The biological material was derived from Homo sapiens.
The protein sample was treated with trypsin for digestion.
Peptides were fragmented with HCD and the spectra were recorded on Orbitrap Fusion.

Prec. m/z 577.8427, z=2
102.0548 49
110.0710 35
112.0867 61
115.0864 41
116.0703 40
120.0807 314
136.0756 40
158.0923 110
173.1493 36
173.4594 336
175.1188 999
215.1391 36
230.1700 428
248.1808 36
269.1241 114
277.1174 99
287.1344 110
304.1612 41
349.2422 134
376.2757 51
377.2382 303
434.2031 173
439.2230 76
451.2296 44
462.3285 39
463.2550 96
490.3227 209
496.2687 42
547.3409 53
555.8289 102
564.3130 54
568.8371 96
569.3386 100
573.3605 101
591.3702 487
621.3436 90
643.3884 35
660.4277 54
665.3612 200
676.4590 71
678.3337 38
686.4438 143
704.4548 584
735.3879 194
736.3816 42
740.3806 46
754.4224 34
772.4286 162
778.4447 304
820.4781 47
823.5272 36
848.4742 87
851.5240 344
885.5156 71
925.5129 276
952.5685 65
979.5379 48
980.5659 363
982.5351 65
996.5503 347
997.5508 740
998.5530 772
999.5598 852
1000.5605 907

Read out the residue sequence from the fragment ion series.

In neutral form, the 2+ precursor at m/z 577.8427 has a mass of 1153.671 Da.

Reading from the C-terminal end, the y series starts at water plus a proton (19.018):
y1 175.1188: +156.1010 = R
y2 304.1612: +129.0424 = E
y3 451.2296: +147.0684 = F
y4 564.3130: +113.0834 = L/I
y5 665.3612: +101.0482 = T
y6 778.4447: +113.0835 = L/I
From the last y ion up to MH+: 376.23 = F with the terminal +229.16

b series, N-terminal residue first, counted from a proton (1.007):
b1 377.2382: +376.2309 = F with the terminal +229.16
b2 490.3227: +113.0845 = L/I
b3 591.3702: +101.0475 = T
b4 704.4548: +113.0846 = L/I
b5 851.5240: +147.0692 = F
b6 980.5659: +129.0419 = E
From: last b ion; to: whole peptide (MH+ - H2O); difference: 156.10 = R

Answer: the peptide is (+229.16)-FITIFER, with calculated mass 1153.670 Da. The ladders do not distinguish L from I.

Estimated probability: 99%
Peak assignments: 102.05 immonium E | 112.09 immonium R-17 | 120.08 immonium F | 158.09 y1-17 | 175.12 y1 | 215.14 IT internal | 230.17 whole tag | 277.12 FE internal | 287.13 y2-17 | 304.16 y2 | 349.24 a1 | 377.24 b1 | 434.20 y3-17 | 451.23 y3 | 462.33 a2 | 490.32 b2 | 564.31 y4 | 568.84 p-18^2+ | 569.34 p-18^2+ iso1 | 573.36 b3-18 | 591.37 b3 | 665.36 y5 | 676.46 a4 | 686.44 b4-18 | 704.45 b4 | 778.44 y6 | 823.53 a5 | 851.52 b5 | 952.57 a6 | 980.57 b6